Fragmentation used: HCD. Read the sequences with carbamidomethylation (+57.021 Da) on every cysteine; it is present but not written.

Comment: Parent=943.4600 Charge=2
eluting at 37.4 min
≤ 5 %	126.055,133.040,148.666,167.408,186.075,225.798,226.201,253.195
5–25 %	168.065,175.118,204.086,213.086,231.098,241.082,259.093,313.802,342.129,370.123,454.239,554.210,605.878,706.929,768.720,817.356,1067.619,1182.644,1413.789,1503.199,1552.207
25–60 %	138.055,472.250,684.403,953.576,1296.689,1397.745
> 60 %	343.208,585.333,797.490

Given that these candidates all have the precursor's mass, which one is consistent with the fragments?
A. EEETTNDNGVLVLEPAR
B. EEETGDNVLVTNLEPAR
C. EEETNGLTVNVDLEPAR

Final answer: A, EEETTNDNGVLVLEPAR. Series b and y, matched ions: 12 for A, 6 for B and 6 for C.

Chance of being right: 99%
Assignments:
m/z 175.118: y1
m/z 231.098: a2
m/z 241.082: b2-H2O
m/z 259.093: b2
m/z 343.208: y3
m/z 370.123: b3-H2O
m/z 454.239: y4-H2O
m/z 472.250: y4
m/z 585.333: y5
m/z 684.403: y6
m/z 797.490: y7
m/z 953.576: y9
m/z 1067.619: y10
m/z 1182.644: y11
m/z 1296.689: y12
m/z 1397.745: y13